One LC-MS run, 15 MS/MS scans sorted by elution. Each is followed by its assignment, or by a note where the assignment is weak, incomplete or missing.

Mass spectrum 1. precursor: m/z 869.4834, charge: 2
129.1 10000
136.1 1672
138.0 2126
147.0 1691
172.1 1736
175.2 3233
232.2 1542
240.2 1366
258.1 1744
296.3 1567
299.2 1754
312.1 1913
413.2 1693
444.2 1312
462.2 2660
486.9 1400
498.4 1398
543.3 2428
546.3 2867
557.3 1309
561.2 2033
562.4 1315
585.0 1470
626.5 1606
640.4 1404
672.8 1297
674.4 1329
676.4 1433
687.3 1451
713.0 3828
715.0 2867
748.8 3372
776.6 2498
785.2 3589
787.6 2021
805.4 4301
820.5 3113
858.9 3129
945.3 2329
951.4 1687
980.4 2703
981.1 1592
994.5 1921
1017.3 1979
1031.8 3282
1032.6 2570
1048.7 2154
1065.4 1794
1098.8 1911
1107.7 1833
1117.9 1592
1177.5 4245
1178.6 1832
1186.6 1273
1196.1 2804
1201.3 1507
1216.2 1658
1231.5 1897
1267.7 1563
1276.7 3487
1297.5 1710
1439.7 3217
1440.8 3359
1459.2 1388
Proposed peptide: AVKYVECSALTQKGLK
P(correct): 0.90
Not ruled out: n/a
Protein: Cell division control protein 42 homolog (CDC42, P60953) | Precursor neutral mass: 1736.952 Da
Explained peaks: 147.0 (y(1)), 674.4 (y(6)), 787.6 (y(7)), 945.3 (y(9)), 1048.7 (y(10)), 1177.5 (y(11)), 1276.7 (y(12)), 1439.7 (y(13)), 299.2 (b(3)), 462.2 (b(4)), 561.2 (b(5)), 951.4 (b(9)), 129.1 (y(1)-H2O), 444.2 (b(4)-H2O), 543.3 (b(5)-H2O), 136.1 (immonium Y), 1178.6 (y(11) isotope), 1440.8 (y(13) isotope)

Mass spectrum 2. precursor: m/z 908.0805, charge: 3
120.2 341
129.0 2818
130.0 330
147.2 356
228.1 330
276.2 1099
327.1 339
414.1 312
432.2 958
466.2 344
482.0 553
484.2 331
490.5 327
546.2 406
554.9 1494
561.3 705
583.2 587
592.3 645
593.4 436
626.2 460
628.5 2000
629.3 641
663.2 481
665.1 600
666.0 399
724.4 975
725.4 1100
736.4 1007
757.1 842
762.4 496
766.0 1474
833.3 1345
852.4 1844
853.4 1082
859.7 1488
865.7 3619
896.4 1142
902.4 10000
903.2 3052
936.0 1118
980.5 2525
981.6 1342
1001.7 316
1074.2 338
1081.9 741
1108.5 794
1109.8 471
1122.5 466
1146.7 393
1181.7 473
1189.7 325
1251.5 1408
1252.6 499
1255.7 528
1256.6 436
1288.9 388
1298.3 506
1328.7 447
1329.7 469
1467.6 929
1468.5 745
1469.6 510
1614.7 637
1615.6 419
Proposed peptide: EKLCYVALDSEQEM[+15.9949]AMAASSSSVEK
P(correct): 0.50
Not ruled out: EKLCYVALDSEQEMAM[+15.9949]AASSSSVEK [0.35]
The site of the modification is ambiguous.
Protein: Putative beta-actin-like protein 3 (POTEKP, Q9BYX7) | Precursor neutral mass: 2721.220 Da
Explained peaks for the first candidate: 147.2 (y(1)), 276.2 (y(2)), 865.7 (y(9)), 1122.5 (b(10)), 1251.5 (b(11)), 129.0 (y(1)-H2O), 736.4 (b(6) or y(14)++), 1252.6 (b(11) isotope)

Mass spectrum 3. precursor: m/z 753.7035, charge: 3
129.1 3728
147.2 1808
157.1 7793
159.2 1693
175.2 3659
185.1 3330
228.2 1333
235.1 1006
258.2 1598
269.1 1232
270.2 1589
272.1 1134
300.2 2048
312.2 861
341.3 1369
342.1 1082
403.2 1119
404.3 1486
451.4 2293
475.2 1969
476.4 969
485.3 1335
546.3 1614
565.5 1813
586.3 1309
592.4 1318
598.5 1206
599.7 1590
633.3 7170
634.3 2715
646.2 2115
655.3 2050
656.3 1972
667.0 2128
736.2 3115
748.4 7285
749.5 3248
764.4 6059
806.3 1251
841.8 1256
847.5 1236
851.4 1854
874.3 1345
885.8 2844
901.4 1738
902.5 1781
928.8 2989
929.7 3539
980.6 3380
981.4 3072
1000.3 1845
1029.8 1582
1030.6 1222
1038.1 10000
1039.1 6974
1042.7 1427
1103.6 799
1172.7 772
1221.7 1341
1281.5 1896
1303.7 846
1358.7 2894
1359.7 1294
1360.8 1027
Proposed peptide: ALDCSSSIRQPSLHMSAAAASR
P(correct): 0.90
Not ruled out: n/a
Protein: Metastasis-associated protein MTA2 (MTA2, O94776) | Precursor neutral mass: 2258.089 Da
Explained peaks: 175.2 (y(1)), 404.3 (y(4)), 475.2 (y(5)), 546.3 (y(6)), 633.3 (y(7)), 764.4 (y(8)), 901.4 (y(9)), 451.4 (y(9)++), 599.7 (y(12)++), 841.8 (y(16)++), 885.8 (y(17)++), 980.6 (y(19)++), 1038.1 (y(20)++), 185.1 (b(2)), 300.2 (b(3)), 403.2 (b(4)), 1358.7 (b(13)), 748.4 (b(14)++), 667.0 (b(20)+++), 646.2 (b(7)-H2O), 272.1 (a(3)), 157.1 (a(2) or y(1)-H2O), 928.8 (b(18)++ or y(18)++), 634.3 (y(7) isotope), 1359.7 (b(13) isotope)

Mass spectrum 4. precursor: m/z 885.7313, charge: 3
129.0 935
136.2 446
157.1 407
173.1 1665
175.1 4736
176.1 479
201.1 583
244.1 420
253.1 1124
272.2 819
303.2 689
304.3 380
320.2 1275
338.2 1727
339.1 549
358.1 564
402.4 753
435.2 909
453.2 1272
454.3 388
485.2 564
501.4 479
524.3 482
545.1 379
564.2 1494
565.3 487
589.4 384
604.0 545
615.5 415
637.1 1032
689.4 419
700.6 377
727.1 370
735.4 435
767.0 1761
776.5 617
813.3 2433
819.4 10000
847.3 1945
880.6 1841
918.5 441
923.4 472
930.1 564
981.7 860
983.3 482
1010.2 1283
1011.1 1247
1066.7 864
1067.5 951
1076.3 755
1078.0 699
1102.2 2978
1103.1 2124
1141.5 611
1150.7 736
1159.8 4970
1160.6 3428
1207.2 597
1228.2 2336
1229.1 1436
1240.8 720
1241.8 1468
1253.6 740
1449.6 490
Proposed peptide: GANDFMCDEM[+15.9949]ERSLHDALCVVKR
P(correct): 0.85
Not ruled out: GANDFM[+15.9949]CDEMERSLHDALCVVKR [0.05]
The site of the modification is ambiguous.
Protein: T-complex protein 1 subunit alpha (TCP1, P17987) | Precursor neutral mass: 2654.172 Da
Explained peaks for the first candidate: 175.1 (y(1)), 303.2 (y(2)), 402.4 (y(3)), 501.4 (y(4)), 1076.3 (y(18)++), 767.0 (y(19)+++), 1207.2 (y(20)++), 129.0 (b(2)), 358.1 (b(4)), 253.1 (b(5)++), 983.3 (b(9)), 1078.0 (b(19)++), 157.1 (y(1)-H2O)

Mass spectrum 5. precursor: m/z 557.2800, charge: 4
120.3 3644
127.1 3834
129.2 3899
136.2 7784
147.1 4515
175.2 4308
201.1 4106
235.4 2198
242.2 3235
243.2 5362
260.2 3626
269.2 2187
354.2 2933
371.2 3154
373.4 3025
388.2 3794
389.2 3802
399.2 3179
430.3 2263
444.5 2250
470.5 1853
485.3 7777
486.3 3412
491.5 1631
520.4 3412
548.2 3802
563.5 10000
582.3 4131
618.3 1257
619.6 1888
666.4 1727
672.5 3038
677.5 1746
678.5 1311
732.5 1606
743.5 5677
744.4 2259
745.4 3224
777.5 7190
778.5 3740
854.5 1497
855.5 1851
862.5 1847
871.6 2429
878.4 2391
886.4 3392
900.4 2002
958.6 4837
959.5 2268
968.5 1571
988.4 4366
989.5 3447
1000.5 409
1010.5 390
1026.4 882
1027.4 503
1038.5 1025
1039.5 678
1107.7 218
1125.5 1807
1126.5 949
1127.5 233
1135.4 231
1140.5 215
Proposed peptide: KGANPNYQDISGCTPLHLAAR
P(correct): 0.90
Not ruled out: n/a
Protein: E3 ubiquitin-protein ligase HACE1 (HACE1, Q8IYU2) | Precursor neutral mass: 2225.091 Da
Explained peaks: 175.2 (y(1)), 430.3 (y(4)), 777.5 (y(7)), 389.2 (y(7)++), 878.4 (y(8)), 491.5 (y(9)++), 1038.5 (y(10)), 1125.5 (y(11)), 563.5 (y(11)++), 677.5 (y(13)++), 129.2 (b(3)++), 371.2 (b(4)), 582.3 (b(6)), 745.4 (b(7)), 373.4 (b(7)++), 988.4 (b(9)), 1026.4 (b(20)++), 1107.7 (y(11)-H2O), 732.5 (y(14)-H2O++), 354.2 (b(4)-NH3), 855.5 (b(8)-H2O), 619.6 (y(17)+++ or y(12)++), 136.2 (immonium Y), 778.5 (y(7) isotope), 989.5 (b(9) isotope), 1039.5 (y(10) isotope), 1126.5 (y(11) isotope)

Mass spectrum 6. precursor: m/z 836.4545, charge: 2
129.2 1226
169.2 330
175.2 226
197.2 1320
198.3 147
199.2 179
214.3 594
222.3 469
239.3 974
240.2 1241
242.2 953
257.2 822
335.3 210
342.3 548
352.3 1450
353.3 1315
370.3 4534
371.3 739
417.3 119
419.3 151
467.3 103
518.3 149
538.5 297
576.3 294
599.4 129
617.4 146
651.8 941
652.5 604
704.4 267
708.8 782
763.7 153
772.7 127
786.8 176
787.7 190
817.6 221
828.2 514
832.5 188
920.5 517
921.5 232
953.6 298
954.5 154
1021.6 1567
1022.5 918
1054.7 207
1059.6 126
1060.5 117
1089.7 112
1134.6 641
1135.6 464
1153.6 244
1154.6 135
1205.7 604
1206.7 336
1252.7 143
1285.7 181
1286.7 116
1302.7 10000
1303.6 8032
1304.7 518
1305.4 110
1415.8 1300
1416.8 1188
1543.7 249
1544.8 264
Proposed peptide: KQIPAITCIQSQWR
P(correct): 0.90
Not ruled out: n/a
Protein: Ras GTPase-activating-like protein IQGAP1 (IQGAP1, P46940) | Precursor neutral mass: 1670.894 Da
Explained peaks: 175.2 (y(1)), 576.3 (y(4)), 704.4 (y(5)), 817.6 (y(6)), 920.5 (y(7)), 1021.6 (y(8)), 1134.6 (y(9)), 1205.7 (y(10)), 1302.7 (y(11)), 651.8 (y(11)++), 1415.8 (y(12)), 257.2 (b(2)), 370.3 (b(3)), 467.3 (b(4)), 538.5 (b(5)), 239.3 (b(2)-H2O), 240.2 (b(2)-NH3), 352.3 (b(3)-H2O), 342.3 (a(3)), 371.3 (b(3) isotope), 921.5 (y(7) isotope), 1022.5 (y(8) isotope), 1135.6 (y(9) isotope), 1206.7 (y(10) isotope), 1303.6 (y(11) isotope), 1416.8 (y(12) isotope)

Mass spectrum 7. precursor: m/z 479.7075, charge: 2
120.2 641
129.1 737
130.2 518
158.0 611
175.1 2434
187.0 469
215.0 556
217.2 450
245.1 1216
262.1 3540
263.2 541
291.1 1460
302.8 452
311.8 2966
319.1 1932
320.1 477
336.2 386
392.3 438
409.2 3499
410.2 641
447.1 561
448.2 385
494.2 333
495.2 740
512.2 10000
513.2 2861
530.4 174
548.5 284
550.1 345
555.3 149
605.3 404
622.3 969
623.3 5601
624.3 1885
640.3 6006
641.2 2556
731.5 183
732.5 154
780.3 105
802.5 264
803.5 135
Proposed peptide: SSSSSSSSSR
P(correct): 0.60
Not ruled out: another sequence or form [0.40]
Precursor neutral mass: 957.400 Da
Explained peaks: 495.2 (a(6)), 175.1 (b(2) or y(1)), 245.1 (y(2)-NH3 or b(3)-NH3), 262.1 (y(2) or b(3))

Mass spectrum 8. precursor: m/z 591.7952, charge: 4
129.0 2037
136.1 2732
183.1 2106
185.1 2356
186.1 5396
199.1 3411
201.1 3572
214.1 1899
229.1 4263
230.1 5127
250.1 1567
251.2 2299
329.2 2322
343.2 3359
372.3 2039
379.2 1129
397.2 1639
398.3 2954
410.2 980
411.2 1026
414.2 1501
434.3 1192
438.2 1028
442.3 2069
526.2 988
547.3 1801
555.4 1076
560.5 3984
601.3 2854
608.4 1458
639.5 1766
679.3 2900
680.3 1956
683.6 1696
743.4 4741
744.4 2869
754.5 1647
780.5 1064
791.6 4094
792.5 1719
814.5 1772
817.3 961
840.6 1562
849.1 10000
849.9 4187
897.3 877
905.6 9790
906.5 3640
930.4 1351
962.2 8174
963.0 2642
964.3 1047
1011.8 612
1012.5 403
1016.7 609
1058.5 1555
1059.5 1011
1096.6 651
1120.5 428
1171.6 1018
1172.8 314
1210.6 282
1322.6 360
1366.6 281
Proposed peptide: LDNVLLDSEGHIKLTDYGMCK
P(correct): 0.90
Not ruled out: n/a
Protein: Protein kinase C iota type (PRKCI, P41743) | Precursor neutral mass: 2363.152 Da
Explained peaks: 250.1 (y(2)), 438.2 (y(4)), 601.3 (y(5)), 817.3 (y(7)), 930.4 (y(8)), 1058.5 (y(9)), 1171.6 (y(10)), 683.6 (y(12)++), 791.6 (y(14)++), 849.1 (y(15)++), 905.6 (y(16)++), 962.2 (y(17)++), 1011.8 (y(18)++), 229.1 (b(2)), 343.2 (b(3)), 442.3 (b(4)), 555.4 (b(5)), 129.0 (y(1)-H2O), 201.1 (a(2)), 414.2 (a(4)), 136.1 (immonium Y), 1059.5 (y(9) isotope), 1172.8 (y(10) isotope)

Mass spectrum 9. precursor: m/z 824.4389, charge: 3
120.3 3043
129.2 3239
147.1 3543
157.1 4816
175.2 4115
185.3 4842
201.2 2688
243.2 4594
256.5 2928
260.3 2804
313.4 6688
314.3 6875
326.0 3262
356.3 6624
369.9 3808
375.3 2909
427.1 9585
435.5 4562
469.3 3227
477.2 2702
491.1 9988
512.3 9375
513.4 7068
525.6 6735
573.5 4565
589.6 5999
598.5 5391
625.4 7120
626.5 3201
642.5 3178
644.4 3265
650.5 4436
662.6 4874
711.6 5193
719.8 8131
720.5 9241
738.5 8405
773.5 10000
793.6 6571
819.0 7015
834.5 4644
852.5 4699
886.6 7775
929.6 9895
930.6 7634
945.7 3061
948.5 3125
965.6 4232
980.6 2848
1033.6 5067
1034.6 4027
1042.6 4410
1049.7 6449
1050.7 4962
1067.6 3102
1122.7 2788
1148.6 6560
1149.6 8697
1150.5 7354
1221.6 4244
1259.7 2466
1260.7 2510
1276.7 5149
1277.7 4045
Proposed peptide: RFAHLLNQSQQDFLAEAELLK
P(correct): 0.99
Not ruled out: n/a
Molecular formula: C111H175N31O33 | Calculated mass: 2470.2969 Da | Mass error: -0.8 ppm | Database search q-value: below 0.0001 | Protein: Ras GTPase-activating-like protein IQGAP3 (IQGAP3, Q86VI3) | Precursor neutral mass: 2470.295 Da
Explained peaks: 147.1 (y(1)), 260.3 (y(2)), 573.5 (y(5)), 773.5 (y(7)), 886.6 (y(8)), 1033.6 (y(9)), 1148.6 (y(10)), 1276.7 (y(11)), 375.3 (b(3)), 512.3 (b(4)), 256.5 (b(4)++), 625.4 (b(5)), 313.4 (b(5)++), 738.5 (b(6)), 369.9 (b(6)++), 852.5 (b(7)), 491.1 (b(8)++), 1067.6 (b(9)), 598.5 (b(10)++), 662.6 (b(11)++), 719.8 (b(12)++), 793.6 (b(13)++), 1259.7 (y(11)-NH3), 129.2 (a(1) or y(1)-H2O), 980.6 (b(8) or y(17)++), 120.3 (immonium F), 626.5 (b(5) isotope), 1034.6 (y(9) isotope), 1277.7 (y(11) isotope)

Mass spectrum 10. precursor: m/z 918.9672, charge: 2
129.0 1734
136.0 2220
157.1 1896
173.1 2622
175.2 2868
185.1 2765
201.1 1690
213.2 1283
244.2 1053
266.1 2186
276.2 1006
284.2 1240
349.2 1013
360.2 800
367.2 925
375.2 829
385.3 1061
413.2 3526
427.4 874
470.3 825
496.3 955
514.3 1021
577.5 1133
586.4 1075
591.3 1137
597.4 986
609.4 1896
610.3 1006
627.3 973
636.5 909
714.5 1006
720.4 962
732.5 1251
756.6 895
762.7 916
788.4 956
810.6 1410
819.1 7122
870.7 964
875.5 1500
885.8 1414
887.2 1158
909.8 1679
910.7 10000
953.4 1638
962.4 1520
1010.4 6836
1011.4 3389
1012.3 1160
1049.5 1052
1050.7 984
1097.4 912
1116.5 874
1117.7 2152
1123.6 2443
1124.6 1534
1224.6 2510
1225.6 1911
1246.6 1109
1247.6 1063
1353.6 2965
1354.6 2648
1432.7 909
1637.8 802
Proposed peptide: RFSAEELESWNLLSR
P(correct): 0.90
Not ruled out: n/a
Molecular formula: C81H125N23O26 | Calculated mass: 1835.9166 Da | Mass error: +1.8 ppm | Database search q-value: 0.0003 | Protein: Glycerol-3-phosphate acyltransferase 4 (GPAT4, Q86UL3) | Precursor neutral mass: 1835.920 Da
Explained peaks: 175.2 (y(1)), 375.2 (y(3)), 788.4 (y(6)), 875.5 (y(7)), 1117.7 (y(9)), 1246.6 (y(10)), 591.3 (b(5)), 720.4 (b(6)), 962.4 (b(8)), 1049.5 (b(9)), 157.1 (y(1)-H2O), 244.2 (y(2)-H2O), 470.3 (y(4)-H2O), 129.0 (a(1)), 276.2 (a(2)), 909.8 (parent-H2O++), 1247.6 (y(10) isotope)

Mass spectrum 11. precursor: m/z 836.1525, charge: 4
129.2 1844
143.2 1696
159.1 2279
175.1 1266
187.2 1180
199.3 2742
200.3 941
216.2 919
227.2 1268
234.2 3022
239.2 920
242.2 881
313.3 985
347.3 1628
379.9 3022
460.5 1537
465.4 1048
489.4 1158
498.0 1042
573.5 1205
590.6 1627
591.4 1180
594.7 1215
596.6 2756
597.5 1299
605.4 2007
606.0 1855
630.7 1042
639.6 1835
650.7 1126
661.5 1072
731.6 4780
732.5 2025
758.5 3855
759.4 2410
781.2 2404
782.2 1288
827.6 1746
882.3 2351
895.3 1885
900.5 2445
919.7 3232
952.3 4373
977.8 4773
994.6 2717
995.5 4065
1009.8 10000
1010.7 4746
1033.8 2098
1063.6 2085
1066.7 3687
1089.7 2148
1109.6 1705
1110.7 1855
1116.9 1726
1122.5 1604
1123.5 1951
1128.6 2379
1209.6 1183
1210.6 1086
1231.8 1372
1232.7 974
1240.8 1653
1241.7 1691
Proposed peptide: KESESCDCLQGFQLTHSLGGGTGSGMGTLLISK
P(correct): 0.90
Not ruled out: n/a
Precursor neutral mass: 3340.581 Da
Explained peaks: 234.2 (y(2)), 347.3 (y(3)), 573.5 (y(5)), 731.6 (y(7)), 919.7 (y(9)), 1063.6 (y(11)), 882.3 (b(8)), 995.5 (b(9)), 1123.5 (b(10)), 1089.7 (b(21)++), 1240.8 (b(25)++), 129.2 (y(1)-H2O), 216.2 (y(2)-H2O), 1231.8 (b(25)-H2O++), 460.5 (y(4) or y(9)++), 732.5 (y(7) isotope)

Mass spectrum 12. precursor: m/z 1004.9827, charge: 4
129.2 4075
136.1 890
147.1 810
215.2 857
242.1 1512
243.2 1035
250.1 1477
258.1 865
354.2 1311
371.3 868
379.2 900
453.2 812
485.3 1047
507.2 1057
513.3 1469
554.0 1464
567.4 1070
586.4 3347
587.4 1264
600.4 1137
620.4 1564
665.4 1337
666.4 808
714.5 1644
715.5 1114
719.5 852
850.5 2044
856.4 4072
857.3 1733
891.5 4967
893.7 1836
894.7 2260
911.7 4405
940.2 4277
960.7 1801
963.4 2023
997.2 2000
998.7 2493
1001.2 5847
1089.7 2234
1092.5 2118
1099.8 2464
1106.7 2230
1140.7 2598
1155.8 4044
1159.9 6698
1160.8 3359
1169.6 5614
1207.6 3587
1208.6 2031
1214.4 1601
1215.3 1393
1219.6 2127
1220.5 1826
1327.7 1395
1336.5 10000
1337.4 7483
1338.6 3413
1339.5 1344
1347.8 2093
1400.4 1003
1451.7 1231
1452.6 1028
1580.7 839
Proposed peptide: FDLHSSSHIDTLLEREDVTLKELMDEEDVLQECK
P(correct): 0.90
Not ruled out: n/a
Protein: Serine/threonine-protein phosphatase 6 regulatory subunit 3 (PPP6R3, Q5H9R7) | Precursor neutral mass: 4015.902 Da
Explained peaks: 147.1 (y(1)), 250.1 (y(2)), 379.2 (y(3)), 507.2 (y(4)), 620.4 (y(5)), 719.5 (y(6)), 963.4 (y(8)), 1092.5 (y(9)), 1207.6 (y(10)), 1451.7 (y(12)), 1580.7 (y(13)), 513.3 (b(4)), 600.4 (b(5)), 1219.6 (b(21)++), 856.4 (b(22)+++), 129.2 (y(1)-H2O), 1089.7 (b(19)-H2O++), 485.3 (a(4)), 911.7 (y(15)++ or b(8)), 998.7 (b(17)++ or y(25)+++), 1208.6 (y(10) isotope), 1452.6 (y(12) isotope)

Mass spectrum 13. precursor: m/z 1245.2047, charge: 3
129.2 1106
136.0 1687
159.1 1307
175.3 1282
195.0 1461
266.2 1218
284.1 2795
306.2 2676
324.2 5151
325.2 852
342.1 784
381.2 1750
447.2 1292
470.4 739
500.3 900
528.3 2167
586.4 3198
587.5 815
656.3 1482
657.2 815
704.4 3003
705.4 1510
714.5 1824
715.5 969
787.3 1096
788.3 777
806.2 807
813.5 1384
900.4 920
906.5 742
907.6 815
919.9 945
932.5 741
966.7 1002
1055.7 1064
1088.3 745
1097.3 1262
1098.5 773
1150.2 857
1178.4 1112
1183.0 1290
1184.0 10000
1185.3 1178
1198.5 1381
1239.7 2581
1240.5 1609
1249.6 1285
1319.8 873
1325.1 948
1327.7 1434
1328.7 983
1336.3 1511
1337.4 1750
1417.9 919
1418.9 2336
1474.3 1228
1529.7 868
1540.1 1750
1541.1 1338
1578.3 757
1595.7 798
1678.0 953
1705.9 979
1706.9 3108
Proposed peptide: SVHGFQMLYADCYMNREEFWEMFDGSLYHK
P(correct): 0.90
Not ruled out: n/a
Protein: Delta(24)-sterol reductase (DHCR24, Q15392) | Precursor neutral mass: 3732.592 Da
Explained peaks: 284.1 (y(2)), 447.2 (y(3)), 704.4 (y(6)), 1336.3 (y(21)++), 1417.9 (y(22)++), 1474.3 (y(23)++), 1540.1 (y(24)++), 1705.9 (y(27)++), 381.2 (b(4)), 528.3 (b(5)), 656.3 (b(6)), 787.3 (b(7)), 900.4 (b(8)), 1249.6 (b(11)), 1088.3 (b(18)++), 129.2 (y(1)-H2O), 266.2 (y(2)-H2O), 1595.7 (y(25)-NH3++), 306.2 (b(3)-H2O), 500.3 (a(5)), 324.2 (b(3) or y(5)++), 136.0 (immonium Y), 159.1 (immonium W), 657.2 (b(6) isotope), 705.4 (y(6) isotope)

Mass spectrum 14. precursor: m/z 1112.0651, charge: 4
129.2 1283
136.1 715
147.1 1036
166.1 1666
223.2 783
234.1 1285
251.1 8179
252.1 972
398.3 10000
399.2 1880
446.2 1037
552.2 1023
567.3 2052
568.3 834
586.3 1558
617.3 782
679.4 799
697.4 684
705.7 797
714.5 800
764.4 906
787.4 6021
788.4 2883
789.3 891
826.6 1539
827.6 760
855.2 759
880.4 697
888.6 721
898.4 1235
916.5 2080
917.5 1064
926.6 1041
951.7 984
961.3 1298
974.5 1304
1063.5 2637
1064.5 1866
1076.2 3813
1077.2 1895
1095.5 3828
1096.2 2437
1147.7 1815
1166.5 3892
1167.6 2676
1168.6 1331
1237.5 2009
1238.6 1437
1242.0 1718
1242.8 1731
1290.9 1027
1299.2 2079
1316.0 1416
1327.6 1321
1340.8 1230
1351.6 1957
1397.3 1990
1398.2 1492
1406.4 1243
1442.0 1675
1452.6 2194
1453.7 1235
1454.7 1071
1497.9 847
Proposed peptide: IHFPLATYAPVISAEKAYHEQLTVAEITNACFEPANQMVK
P(correct): 0.90
Not ruled out: n/a
Protein: Tubulin alpha-1C chain (TUBA1C, Q9BQE3) | Precursor neutral mass: 4444.231 Da
Explained peaks: 147.1 (y(1)), 787.4 (y(7)), 916.5 (y(8)), 1063.5 (y(9)), 1166.5 (y(10)), 1351.6 (y(12)), 1452.6 (y(13)), 251.1 (b(2)), 398.3 (b(3)), 679.4 (b(6)), 1340.8 (b(24)++), 129.2 (y(1)-H2O), 898.4 (y(8)-H2O), 223.2 (a(2)), 1095.5 (y(20)-H2O++ or y(20)-NH3++), 1237.5 (y(11) or y(22)++), 136.1 (immonium Y), 399.2 (b(3) isotope), 788.4 (y(7) isotope), 917.5 (y(8) isotope), 1064.5 (y(9) isotope), 1167.6 (y(10) isotope), 1453.7 (y(13) isotope)

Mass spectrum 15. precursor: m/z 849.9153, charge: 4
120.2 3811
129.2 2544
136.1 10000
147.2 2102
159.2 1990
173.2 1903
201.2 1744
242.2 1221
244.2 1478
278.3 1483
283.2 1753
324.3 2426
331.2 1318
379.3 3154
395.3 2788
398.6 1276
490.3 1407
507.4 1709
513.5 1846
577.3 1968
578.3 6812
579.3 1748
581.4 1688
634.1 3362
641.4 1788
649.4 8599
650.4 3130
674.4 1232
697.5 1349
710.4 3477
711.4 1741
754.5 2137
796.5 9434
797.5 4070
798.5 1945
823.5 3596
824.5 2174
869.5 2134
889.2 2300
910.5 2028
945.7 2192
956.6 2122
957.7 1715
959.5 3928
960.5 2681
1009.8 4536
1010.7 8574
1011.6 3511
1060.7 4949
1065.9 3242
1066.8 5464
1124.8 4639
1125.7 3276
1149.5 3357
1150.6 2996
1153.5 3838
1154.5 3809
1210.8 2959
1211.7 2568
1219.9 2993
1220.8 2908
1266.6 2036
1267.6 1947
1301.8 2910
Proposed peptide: SVHAWEISDQLLQIRQDVESCYFAAQTMK
P(correct): 0.90
Not ruled out: n/a
Protein: Transportin-3 (TNPO3, Q9Y5L0) | Precursor neutral mass: 3395.632 Da
Explained peaks: 147.2 (y(1)), 278.3 (y(2)), 379.3 (y(3)), 507.4 (y(4)), 578.3 (y(5)), 649.4 (y(6)), 796.5 (y(7)), 959.5 (y(8)), 1149.5 (y(10)), 945.7 (y(16)++), 1009.8 (y(17)++), 1065.9 (y(18)++), 324.3 (b(3)), 395.3 (b(4)), 581.4 (b(5)), 710.4 (b(6)), 823.5 (b(7)), 910.5 (b(8)), 513.5 (b(9)++), 1153.5 (b(10)), 577.3 (b(10)++), 1266.6 (b(11)), 634.1 (b(11)++), 754.5 (b(13)++), 1010.7 (b(17)++), 674.4 (b(17)+++), 1124.8 (b(19)++), 1219.9 (b(21)++), 129.2 (y(1)-H2O), 490.3 (y(4)-NH3), 1210.8 (b(21)-H2O++), 889.2 (b(15)++ or y(15)++), 120.2 (immonium F), 136.1 (immonium Y), 159.2 (immonium W), 579.3 (y(5) isotope), 650.4 (y(6) isotope), 711.4 (b(6) isotope), 797.5 (y(7) isotope), 824.5 (b(7) isotope), 960.5 (y(8) isotope), 1150.6 (y(10) isotope), 1267.6 (b(11) isotope)

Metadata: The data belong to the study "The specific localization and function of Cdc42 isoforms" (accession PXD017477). Source species: Homo sapiens. Sample details: strain: HEK; material: cell lysate; extract: GFP-Trap immunoprecipitation, on-bead trypsin/LysC digest; time: 2 days after transfection. Proteins were proteolysed with trypsin. The fragmentation method was HCD, and the measurements were made on Orbitrap Fusion. Expect fragment mass errors of up to 0.5 m/z.